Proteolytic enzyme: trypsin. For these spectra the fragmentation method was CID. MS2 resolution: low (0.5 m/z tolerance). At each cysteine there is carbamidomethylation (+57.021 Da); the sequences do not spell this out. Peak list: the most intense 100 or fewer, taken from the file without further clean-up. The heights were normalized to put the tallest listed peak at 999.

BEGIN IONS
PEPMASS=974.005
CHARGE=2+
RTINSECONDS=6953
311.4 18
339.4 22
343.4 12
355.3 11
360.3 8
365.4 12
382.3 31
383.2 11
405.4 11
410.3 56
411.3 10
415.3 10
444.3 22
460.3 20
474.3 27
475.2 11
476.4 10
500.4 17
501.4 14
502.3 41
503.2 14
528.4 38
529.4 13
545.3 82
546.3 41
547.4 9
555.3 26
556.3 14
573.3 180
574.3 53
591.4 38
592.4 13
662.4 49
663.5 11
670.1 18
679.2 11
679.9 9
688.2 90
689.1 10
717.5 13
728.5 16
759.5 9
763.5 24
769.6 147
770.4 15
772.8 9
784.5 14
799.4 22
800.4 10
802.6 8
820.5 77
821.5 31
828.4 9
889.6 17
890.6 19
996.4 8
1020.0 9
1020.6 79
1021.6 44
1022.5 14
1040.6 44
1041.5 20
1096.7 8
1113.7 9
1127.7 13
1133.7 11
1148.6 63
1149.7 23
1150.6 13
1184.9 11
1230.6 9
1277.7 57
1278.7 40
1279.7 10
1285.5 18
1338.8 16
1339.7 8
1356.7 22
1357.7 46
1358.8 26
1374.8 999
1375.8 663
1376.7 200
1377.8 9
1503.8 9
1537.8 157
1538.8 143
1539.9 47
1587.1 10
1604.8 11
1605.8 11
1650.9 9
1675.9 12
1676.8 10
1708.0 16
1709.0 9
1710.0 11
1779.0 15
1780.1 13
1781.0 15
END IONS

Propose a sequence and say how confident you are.
APAGLYPEQLSGTAFTAPR (0.99)

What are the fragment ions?
a(5) 382.3
b(5) 410.3
b(5) 13C 411.3
y(4) 444.3
a(6) 545.3
b(6)-18 555.3
b(6) 573.3
y(5) 591.4
y(5) 13C 592.4
y(6) 662.4
y(6) 13C 663.5
y(13)^2+ 688.2
y(7) 763.5
y(14)^2+ 769.6
b(8) 799.4
b(8) 13C 800.4
y(8) 820.5
y(8) 13C 821.5
y(10) 1020.6
y(10) 13C 1021.6
b(10) 1040.6
b(10) 13C 1041.5
y(11) 1148.6
y(11) 13C 1149.7
y(12) 1277.7
y(12) 13C 1278.7
y(13)-17 1357.7
y(13)-17 13C 1358.8
y(13) 1374.8
y(13) 13C 1375.8
y(14) 1537.8
y(14) 13C 1538.8